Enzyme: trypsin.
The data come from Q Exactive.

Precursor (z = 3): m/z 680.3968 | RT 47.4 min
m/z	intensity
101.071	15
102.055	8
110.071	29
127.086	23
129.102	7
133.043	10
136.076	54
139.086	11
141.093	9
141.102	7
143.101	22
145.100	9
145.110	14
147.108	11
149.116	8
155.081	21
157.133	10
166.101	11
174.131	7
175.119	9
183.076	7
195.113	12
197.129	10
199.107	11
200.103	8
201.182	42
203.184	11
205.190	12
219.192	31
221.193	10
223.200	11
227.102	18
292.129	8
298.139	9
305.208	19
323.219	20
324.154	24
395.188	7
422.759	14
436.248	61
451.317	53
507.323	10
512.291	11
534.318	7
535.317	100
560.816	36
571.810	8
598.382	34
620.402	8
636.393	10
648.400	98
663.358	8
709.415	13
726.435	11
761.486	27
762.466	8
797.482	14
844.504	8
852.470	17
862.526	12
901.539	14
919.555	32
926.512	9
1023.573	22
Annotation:
451.317,y1 +K[iTRAQ8plex]
598.382,y2 +F
726.435,y3 +Q
797.482,y4 +A
926.512,y5 +E
1023.573,y6 +P
512.291,y6^2+
560.816,y7^2+ +P
436.248,b1 +[iTRAQ8plex]-M
535.317,b2 +V
648.400,b3 +I
761.486,b4 +I
862.526,b5 +T
919.555,b6 +G
709.415,y3-NH3
901.539,b6-H2O
507.323,a2
620.402,a3
127.086,int. GP-CO
155.081,int. GP
195.113,int. PP
199.107,int. PE-CO
200.103,int. AQ
227.102,int. PE
298.139,int. PEA
324.154,int. PPE
395.188,int. PPEA
101.071,immonium Q
102.055,immonium E
Assignment: [iTRAQ8plex]-MVIITGPPEAQFK[iTRAQ8plex]
Match confidence: high, 99%
Mods: an iTRAQ 8-plex tag on the N-terminus and an iTRAQ 8-plex tag on K13
Calculated mass: 2038.1746 Da
Precursor error: -3.0 ppm
Bonds covered: 12 of 12
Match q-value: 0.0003
Neutral mass: 2038.169 Da